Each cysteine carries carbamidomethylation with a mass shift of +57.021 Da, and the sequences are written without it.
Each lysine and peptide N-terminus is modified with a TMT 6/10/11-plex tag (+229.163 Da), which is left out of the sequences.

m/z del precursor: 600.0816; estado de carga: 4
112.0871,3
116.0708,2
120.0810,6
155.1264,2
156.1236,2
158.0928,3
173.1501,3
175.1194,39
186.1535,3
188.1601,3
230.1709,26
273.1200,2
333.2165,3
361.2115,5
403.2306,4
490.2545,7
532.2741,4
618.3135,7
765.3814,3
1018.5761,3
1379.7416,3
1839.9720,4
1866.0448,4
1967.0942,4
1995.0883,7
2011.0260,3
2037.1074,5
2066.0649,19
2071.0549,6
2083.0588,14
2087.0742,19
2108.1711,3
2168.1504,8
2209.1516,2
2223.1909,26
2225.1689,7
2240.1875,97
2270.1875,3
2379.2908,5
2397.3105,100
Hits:
  MEQFQKEKEELDR (99%)
PTMs: only the fixed ones | Elemental formula: C96[13C]12H176N23[15N]3O32S | Source protein: Hsp90 co-chaperone Cdc37 (CDC37, Q16543) | Taxon: Homo sapiens | Neutral mass: 2396.297 Da | Residues whose order the peaks leave open: Q5-E7, K8-E9
Fragment assignments:
m/z 175.1194: y1
m/z 403.2306: y3
m/z 532.2741: y4
m/z 1018.5761: y6
m/z 2037.1074: y12
m/z 361.2115: b1
m/z 490.2545: b2
m/z 618.3135: b3
m/z 765.3814: b4
m/z 1379.7416: b7
m/z 1866.0448: b9
m/z 1995.0883: b10
m/z 2108.1711: b11
m/z 2223.1909: b12
m/z 158.0928: y1-17
m/z 273.1200: y2-17
m/z 333.2165: a1
m/z 1967.0942: a10
m/z 2397.3105: precursor
m/z 112.0871: immonium R-17
m/z 120.0810: immonium F
m/z 230.1709: intact tag

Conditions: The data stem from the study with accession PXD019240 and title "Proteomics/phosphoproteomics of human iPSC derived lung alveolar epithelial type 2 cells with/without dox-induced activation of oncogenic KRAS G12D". The biological material was derived from Homo sapiens. The sample: strain: iPSC line with NKX2-1 GFP and SFTPC tdTomato reporters; material: iPSC-derived alveolar epithelial type 2 cells; genotype: doxycycline-inducible KRAS G12D in AAVS1; extract: whole proteome; tmt mix: doxycycline vs vehicle. Digestion was done with trypsin. Measured on Q Exactive HF-X. Note that fragments of known charge are reported as if singly charged.